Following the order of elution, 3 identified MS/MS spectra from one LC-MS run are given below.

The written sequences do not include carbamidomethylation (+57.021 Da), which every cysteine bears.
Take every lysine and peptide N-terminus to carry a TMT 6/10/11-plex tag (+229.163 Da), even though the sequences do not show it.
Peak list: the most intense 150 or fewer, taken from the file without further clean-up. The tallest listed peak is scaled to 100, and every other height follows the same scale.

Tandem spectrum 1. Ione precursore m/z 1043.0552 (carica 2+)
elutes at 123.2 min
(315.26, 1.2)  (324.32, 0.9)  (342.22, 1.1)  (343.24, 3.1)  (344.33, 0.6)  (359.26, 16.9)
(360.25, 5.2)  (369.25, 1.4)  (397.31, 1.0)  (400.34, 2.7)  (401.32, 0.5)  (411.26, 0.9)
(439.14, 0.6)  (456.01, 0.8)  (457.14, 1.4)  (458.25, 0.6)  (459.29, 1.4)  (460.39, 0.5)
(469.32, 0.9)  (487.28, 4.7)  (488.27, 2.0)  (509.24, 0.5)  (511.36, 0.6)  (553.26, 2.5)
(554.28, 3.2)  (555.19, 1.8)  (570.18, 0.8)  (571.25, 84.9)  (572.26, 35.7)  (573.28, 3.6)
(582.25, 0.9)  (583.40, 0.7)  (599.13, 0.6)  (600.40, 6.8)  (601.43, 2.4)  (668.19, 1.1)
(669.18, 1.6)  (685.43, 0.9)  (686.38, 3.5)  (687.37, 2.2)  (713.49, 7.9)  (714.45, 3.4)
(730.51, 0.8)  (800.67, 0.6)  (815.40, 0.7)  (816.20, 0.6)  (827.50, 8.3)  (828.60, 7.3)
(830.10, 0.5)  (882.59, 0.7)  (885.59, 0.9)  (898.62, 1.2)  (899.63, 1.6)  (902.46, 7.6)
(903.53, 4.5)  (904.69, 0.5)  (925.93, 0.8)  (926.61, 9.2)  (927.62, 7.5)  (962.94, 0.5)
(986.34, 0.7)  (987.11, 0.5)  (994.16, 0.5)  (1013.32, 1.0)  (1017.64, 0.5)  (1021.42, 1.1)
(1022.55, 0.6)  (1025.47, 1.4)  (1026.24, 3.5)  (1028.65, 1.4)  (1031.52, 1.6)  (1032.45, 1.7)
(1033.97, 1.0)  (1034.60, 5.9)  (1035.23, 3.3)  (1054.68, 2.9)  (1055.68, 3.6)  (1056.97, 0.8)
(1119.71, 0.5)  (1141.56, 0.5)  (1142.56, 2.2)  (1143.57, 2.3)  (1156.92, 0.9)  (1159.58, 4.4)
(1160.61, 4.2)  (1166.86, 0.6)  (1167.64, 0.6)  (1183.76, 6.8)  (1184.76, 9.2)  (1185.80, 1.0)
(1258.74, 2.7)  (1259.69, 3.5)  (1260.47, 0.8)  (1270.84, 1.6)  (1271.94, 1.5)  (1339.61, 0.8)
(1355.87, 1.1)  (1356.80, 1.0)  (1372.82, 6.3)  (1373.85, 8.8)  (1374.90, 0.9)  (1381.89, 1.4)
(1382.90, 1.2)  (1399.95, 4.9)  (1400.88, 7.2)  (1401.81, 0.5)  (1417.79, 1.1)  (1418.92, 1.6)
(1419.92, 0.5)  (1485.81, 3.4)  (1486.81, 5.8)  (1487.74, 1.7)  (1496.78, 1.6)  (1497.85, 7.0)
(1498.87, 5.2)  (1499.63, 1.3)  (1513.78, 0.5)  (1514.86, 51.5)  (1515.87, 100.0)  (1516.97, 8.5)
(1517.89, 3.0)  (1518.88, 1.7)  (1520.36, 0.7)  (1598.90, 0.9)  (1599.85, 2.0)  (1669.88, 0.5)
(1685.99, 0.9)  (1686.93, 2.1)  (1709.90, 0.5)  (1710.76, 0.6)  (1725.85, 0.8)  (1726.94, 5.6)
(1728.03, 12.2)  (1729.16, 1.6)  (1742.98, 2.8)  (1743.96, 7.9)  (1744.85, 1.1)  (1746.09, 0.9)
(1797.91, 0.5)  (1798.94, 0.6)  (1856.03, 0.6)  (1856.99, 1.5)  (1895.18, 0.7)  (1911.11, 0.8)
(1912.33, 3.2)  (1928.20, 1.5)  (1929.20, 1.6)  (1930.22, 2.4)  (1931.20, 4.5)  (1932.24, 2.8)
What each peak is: y3 359.26 | y5 571.25 | y6 686.38 | y8 902.46 | y10 1159.58 | y11 1258.74 | y13 1485.81 | y16 1742.98 | b1 343.24 | b2 400.34 | b3 487.28 | b4 600.40 | b5 713.49 | b6 827.50 | b7 926.61 | b8 1054.68 | b9 1183.76 | b12 1514.86 | b14 1726.94 | y5-H2O 553.26 | y5-NH3 554.28 | y10-NH3 1142.56 | b12-NH3 1497.85 | a12 1486.81 | y3 M+1 360.25 | b2 M+1 401.32 | b3 M+1 488.27 | y5 M+1 572.26 | b4 M+1 601.43 | b5 M+1 714.45 | y8 M+1 903.53 | b12-NH3 M+1 1498.87
Candidates:
  IGSLLNVQESEDPDALR | 99%
Organism: Paratrimastix pyriformis
Precursor neutral mass: 2084.096 Da
Order not shown by the fragments: S10-E11, P13-D14, A15-R17

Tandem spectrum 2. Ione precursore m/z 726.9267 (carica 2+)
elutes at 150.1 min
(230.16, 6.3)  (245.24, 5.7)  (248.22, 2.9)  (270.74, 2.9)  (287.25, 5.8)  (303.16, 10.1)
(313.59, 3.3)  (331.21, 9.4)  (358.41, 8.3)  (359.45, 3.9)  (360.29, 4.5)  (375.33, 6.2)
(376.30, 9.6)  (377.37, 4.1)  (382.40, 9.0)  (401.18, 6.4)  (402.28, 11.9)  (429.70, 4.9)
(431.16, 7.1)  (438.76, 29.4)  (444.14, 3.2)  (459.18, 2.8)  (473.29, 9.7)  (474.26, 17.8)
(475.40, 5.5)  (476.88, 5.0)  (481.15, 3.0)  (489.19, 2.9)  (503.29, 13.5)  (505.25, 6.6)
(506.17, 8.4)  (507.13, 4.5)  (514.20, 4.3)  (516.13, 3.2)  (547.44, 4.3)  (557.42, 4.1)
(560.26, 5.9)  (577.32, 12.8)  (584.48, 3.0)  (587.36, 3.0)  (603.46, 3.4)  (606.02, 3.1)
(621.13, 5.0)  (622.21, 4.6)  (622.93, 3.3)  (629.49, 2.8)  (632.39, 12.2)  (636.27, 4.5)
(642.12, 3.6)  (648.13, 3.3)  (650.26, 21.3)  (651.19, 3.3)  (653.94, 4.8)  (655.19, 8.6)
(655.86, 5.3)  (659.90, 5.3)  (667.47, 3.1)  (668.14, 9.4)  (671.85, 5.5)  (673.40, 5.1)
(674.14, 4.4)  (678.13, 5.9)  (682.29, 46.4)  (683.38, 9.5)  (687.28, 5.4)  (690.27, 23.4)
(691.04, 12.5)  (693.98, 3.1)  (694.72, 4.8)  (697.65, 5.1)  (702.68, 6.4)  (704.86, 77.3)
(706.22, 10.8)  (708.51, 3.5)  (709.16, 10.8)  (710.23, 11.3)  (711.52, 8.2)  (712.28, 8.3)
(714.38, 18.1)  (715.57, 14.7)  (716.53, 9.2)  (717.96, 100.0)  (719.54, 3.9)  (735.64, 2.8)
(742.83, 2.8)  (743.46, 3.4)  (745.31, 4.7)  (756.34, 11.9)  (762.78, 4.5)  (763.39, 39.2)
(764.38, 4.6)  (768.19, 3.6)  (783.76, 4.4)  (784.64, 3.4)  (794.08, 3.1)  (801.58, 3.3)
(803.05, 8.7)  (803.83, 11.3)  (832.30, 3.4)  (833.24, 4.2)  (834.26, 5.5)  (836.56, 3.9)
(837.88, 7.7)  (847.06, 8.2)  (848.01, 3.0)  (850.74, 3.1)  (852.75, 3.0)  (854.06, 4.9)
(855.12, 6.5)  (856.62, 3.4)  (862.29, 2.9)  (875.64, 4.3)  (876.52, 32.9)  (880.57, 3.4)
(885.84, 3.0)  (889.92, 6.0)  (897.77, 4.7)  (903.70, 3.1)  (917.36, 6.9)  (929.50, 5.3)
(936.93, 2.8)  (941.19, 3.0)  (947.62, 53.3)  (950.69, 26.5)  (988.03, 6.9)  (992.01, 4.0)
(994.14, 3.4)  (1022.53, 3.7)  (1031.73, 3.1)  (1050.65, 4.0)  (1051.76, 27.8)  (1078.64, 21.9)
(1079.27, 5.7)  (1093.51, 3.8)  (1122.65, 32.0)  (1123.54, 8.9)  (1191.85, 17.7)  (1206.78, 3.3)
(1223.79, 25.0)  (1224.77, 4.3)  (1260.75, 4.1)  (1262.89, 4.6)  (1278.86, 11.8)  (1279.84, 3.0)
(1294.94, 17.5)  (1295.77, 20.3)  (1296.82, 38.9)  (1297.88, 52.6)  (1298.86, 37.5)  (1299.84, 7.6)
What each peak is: y3 375.33 | y4 506.17 | y5 577.32 | y6 690.27 | y8 950.69 | y9 1051.76 | y10 1122.65 | b1 331.21 | b2 402.28 | b3 503.29 | b4 650.26 | b5 763.39 | b6 876.52 | b7 947.62 | b8 1078.64 | b9 1191.85 | b10 1278.86 | b4-H2O 632.39 | b7-H2O 929.50 | b10-H2O 1260.75 | a1 303.16 | p-H2O++ 717.96 | b4 M+1 651.19 | b5 M+1 764.38 | y10 M+1 1123.54 | b10 M+1 1279.84
Candidates:
  TATFILAMLSR | 99%
Organism: Paratrimastix pyriformis
Precursor neutral mass: 1451.839 Da
Order not shown by the fragments: none

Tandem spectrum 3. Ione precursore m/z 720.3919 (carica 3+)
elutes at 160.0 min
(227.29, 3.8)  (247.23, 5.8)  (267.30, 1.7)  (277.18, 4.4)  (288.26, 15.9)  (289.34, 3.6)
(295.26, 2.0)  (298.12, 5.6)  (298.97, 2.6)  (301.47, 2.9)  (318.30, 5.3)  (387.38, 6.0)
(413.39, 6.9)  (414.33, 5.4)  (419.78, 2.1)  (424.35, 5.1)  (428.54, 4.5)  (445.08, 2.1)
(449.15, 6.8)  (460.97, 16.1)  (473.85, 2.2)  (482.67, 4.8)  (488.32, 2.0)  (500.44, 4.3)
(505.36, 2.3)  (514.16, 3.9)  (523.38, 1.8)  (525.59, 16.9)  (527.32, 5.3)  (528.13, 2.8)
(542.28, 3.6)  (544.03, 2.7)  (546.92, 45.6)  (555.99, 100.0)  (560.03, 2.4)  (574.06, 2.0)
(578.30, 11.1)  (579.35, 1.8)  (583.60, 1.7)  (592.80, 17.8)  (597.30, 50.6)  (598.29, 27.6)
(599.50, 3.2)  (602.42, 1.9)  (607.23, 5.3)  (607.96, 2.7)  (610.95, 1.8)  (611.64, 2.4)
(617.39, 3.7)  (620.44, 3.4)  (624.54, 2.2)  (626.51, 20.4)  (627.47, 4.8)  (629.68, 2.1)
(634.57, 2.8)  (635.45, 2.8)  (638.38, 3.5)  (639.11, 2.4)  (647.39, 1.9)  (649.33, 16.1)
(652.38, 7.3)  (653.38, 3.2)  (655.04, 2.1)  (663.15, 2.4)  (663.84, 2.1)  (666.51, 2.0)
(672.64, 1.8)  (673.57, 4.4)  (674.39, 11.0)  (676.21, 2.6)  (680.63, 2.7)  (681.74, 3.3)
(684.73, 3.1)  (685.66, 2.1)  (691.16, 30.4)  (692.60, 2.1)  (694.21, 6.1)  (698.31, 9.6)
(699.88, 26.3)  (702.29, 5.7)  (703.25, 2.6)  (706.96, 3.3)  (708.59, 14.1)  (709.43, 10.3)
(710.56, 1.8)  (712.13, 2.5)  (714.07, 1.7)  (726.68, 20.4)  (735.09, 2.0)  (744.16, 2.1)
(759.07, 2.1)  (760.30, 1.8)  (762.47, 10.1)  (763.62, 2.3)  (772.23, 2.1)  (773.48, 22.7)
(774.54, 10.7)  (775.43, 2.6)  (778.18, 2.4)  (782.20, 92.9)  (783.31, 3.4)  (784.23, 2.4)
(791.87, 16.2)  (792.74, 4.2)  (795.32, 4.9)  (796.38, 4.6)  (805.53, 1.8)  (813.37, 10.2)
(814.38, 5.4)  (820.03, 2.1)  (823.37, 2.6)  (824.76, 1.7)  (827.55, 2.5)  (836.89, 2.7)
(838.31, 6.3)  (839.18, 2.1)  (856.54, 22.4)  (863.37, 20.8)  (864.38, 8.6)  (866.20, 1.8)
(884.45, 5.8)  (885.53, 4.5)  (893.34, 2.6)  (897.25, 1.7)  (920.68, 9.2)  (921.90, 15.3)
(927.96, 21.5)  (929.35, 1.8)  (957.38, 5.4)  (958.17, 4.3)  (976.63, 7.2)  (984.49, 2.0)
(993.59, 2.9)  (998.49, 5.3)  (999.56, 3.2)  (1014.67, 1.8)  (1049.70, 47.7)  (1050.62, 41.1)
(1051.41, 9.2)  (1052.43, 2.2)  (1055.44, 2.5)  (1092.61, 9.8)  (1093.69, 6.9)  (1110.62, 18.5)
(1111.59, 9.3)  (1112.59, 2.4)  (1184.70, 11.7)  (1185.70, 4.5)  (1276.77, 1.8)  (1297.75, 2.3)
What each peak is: y2 288.26 | y5 597.30 | y6 698.31 | y7 813.37 | y8 884.45 | y10 1110.62 | y10++ 555.99 | b4 626.51 | b5 773.48 | b6 920.68 | b6++ 460.97 | b7 1049.70 | b7++ 525.59 | b12++ 782.20 | y10-H2O 1092.61 | y10-H2O++ 546.92 | b4 M+1 627.47 | b5 M+1 774.54 | y7 M+1 814.38 | y10-H2O M+1 1093.69 | y10 M+1 1111.59
Candidates:
  ALLVFFEPEADTPPDLR | 99%
Organism: Paratrimastix pyriformis
Precursor neutral mass: 2158.154 Da
Order not shown by the fragments: A1-V4, P8-E9, P13-D15, L16-R17

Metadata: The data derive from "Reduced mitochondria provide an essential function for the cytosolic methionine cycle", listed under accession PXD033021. The material is from Paratrimastix pyriformis. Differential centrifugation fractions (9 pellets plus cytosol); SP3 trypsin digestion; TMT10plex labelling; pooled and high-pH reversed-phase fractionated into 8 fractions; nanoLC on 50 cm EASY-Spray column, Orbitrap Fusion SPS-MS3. enzyme=trypsin. Instrument: Orbitrap Fusion (fragmentation by CID). Fragment tolerance: 0.5 m/z.